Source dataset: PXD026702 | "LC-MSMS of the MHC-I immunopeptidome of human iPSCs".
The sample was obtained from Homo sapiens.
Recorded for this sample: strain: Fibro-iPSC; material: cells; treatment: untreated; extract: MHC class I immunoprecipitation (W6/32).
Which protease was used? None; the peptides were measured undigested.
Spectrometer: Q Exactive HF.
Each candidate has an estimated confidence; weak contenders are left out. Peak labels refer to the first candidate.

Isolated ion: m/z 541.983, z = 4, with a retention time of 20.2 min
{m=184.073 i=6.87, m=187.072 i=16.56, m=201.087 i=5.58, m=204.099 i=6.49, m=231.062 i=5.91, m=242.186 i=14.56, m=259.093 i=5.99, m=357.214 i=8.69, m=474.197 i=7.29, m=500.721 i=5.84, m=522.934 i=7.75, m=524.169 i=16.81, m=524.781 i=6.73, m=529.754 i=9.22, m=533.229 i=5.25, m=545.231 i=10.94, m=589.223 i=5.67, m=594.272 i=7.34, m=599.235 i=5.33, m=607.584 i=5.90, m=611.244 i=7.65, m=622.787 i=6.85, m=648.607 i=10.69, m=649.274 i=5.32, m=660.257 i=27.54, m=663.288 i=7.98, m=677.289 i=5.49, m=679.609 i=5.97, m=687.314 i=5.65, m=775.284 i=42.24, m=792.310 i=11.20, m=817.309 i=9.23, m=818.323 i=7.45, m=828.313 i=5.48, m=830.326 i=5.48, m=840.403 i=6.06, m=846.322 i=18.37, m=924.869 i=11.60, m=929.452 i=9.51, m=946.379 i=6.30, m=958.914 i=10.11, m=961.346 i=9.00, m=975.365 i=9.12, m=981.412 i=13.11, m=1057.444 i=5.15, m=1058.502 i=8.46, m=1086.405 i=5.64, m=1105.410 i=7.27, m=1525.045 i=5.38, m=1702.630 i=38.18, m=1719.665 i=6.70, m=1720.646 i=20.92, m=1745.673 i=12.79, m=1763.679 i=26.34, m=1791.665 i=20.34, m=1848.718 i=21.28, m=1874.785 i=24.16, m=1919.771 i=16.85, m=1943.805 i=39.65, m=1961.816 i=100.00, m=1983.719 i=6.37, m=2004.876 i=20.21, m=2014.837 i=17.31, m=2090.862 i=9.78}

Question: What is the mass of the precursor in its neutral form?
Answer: It is 2163.903 Da, since (m/z − 1.00728) × 4 gives that value.

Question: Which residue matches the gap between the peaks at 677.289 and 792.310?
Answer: The difference is 115.021, which corresponds to aspartate (D), residue mass 115.027.

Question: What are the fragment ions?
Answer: 187.072 (y2-NH3); 201.087 (int(EA)); 204.099 (y2); 231.062 (int(DD)); 242.186 (b2); 259.093 (int(EE)); 357.214 (b3); 474.197 (int(DRDS)); 529.754 (b9 2+); 545.231 (y5-NH3); 594.272 (b10 2+); 622.787 (b11 2+); 660.257 (y6-NH3); 677.289 (y6); 687.314 (b12 2+); 775.284 (y7-NH3); 792.310 (y7); 840.403 (b7-H2O); 929.452 (b8); 961.346 (y9-NH3); 981.412 (b17 2+); 1058.502 (b9); 1791.665 (y16-NH3); 1874.785 (b16); 1943.805 (b17-H2O); 1961.816 (b17); 2014.837 (b18-H2O)

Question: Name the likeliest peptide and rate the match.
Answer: IKDDEKEAEEGEDDRDSAN, firm, 99%

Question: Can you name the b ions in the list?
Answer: b2, b3, b8, b9, b10, b11, b12, b16 and b17.

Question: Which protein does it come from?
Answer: Heterogeneous nuclear ribonucleoproteins C1/C2 (HNRNPC, P07910), residues 283 to 301.

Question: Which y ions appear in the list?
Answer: y2, y6 and y7.

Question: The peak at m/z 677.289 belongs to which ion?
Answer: The signal at m/z 677.289 is annotated y6: the last 6 residues (DRDSAN), charge 1+.